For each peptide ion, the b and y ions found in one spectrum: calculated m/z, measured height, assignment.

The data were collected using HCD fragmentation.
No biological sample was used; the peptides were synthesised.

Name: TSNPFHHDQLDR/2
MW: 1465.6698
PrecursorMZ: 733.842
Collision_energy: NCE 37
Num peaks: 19
175.119 61 y1
189.087 13 b2
290.146 8 y2
303.130 11 b3
392.191 15 y6^2+
400.183 5 b4
403.230 5 y3
460.720 41 y7^2+
531.289 61 y4
534.255 7 y8^2+
582.781 37 y9^2+
639.802 5 y10^2+
646.315 45 y5
684.310 5 b6
783.374 100 y6
920.433 65 y7
936.396 5 b8
1067.502 20 y8
1164.554 40 y9

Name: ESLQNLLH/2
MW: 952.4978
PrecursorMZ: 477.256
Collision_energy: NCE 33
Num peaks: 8
156.077 100 y1
217.082 6 b2
269.161 23 y2
369.219 3 y6^2+
382.245 7 y3
496.288 21 y4
624.346 13 y5
737.430 5 y6

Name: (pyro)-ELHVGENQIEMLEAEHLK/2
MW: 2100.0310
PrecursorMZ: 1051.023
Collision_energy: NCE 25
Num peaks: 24
147.113 5 y1
260.197 15 y2
362.182 100 b3
397.256 39 y3
461.251 88 b4
518.272 21 b5
526.298 14 y4
597.336 35 y5
647.315 38 b6
726.378 28 y6
761.358 13 b7
839.462 12 y7
889.416 29 b8
921.428 13 b16^2+
938.965 6 y16^2+
970.503 24 y8
1002.500 32 b9
1099.545 34 y9
1131.543 20 b10
1212.629 20 y10
1262.583 6 b11
1375.667 6 b12
1454.731 12 y12
1640.795 10 y14

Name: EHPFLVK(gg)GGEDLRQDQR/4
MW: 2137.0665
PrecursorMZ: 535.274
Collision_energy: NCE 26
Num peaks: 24
175.119 1 y1
267.109 21 b2
303.178 21 y2
408.228 37 y6^2+
465.741 1 y7^2+
472.571 25 y11^3+
483.264 6 b7^2+
505.594 12 y12^3+
511.230 5 b4
511.775 1 b8^2+
530.263 4 y8^2+
543.289 2 y13^3+
558.773 10 y9^2+
587.284 100 y10^2+
612.639 4 b15^3+
624.314 21 b5
624.662 49 y15^3+
662.320 5 b11^2+
670.349 2 y16^3+
708.353 31 y11^2+
723.382 20 b6
757.887 8 y12^2+
814.429 5 y13^2+
887.963 2 y14^2+

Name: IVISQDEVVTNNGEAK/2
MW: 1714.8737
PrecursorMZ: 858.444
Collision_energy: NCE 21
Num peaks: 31
147.113 7 y1
213.160 72 b2
218.150 14 y2
326.244 31 b3
347.193 2 y3
404.214 8 y4
413.276 13 b4
518.257 13 y5
541.334 14 b5
632.300 26 y6
652.310 5 y12^2+
656.361 16 b6
695.826 25 y13^2+
733.348 100 y7
752.368 80 y14^2+
785.404 17 b7
801.902 5 y15^2+
832.416 86 y8
884.472 36 b8
931.484 28 y9
983.541 31 b9
1060.527 22 y10
1084.589 7 b10
1175.554 47 y11
1198.631 2 b11
1303.612 24 y12
1312.674 4 b12
1390.645 68 y13
1498.738 5 b14
1503.729 24 y14
1569.776 4 b15

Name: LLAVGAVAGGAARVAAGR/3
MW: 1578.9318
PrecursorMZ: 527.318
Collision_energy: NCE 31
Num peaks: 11
175.119 2 y1
227.175 23 b2
298.213 16 b3
443.254 5 y10^2+
478.773 11 y11^2+
528.307 12 y12^2+
563.826 11 y13^2+
592.336 91 y14^2+
641.871 40 y15^2+
677.389 100 y16^2+
733.931 8 y17^2+

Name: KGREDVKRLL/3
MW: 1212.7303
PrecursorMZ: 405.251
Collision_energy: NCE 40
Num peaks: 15
132.102 13 y1
245.186 2 y2
265.195 4 y4^2+
314.729 18 y5^2+
401.287 29 y3
436.764 7 y7^2+
471.267 4 b4
485.283 2 b8^2+
529.382 73 y4
543.325 100 y9^2+
586.294 20 b5
628.450 20 y5
685.363 7 b6
743.477 4 y6
872.520 7 y7

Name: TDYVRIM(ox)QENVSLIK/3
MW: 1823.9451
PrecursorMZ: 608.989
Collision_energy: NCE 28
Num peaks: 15
147.113 8 y1
217.082 31 b2
260.197 6 y2
373.281 2 y3
380.145 6 b3
460.313 5 y4
559.381 3 y5
635.315 3 b5
673.424 8 y6
673.877 19 y11^2+
723.411 34 y12^2+
802.467 4 y7
804.943 100 y13^2+
862.456 32 y14^2+
930.525 3 y8

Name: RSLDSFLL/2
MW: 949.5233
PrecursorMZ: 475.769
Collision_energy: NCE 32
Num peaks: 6
132.102 27 y1
245.186 11 y2
472.251 17 b4
559.283 41 b5
706.352 100 b6
819.436 31 b7